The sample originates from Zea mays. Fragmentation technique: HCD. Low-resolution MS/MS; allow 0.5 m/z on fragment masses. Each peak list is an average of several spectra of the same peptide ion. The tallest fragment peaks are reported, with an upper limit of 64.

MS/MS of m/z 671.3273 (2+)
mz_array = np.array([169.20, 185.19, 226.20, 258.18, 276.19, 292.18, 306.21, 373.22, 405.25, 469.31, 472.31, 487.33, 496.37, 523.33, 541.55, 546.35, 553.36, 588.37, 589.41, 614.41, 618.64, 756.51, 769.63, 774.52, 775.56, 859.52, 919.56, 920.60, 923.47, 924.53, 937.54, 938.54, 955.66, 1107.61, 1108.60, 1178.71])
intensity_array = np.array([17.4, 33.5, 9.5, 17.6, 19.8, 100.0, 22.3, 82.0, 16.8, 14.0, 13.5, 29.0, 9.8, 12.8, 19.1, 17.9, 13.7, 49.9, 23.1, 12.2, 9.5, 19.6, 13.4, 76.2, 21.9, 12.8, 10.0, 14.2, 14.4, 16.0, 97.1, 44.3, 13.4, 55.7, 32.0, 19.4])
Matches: {"YAGLYWTNPEK": 0.99}
Modified residues: none | Elemental formula: C64H88N14O18 | Calculated monoisotopic mass: 1340.6401 Da | Order not shown by the fragments: E10-K11
Identified fragments:
mz,ion
276.19,y2
373.22,y3
487.33,y4
588.37,y5
774.52,y6
937.54,y7
1107.61,y9
1178.71,y10
292.18,b3
405.25,b4
258.18,y2-H2O
756.51,y6-H2O
919.56,y7-H2O
469.31,y4-H2O or y7 2+
589.41,y5 iso1
775.56,y6 iso1
938.54,y7 iso1
1108.60,y9 iso1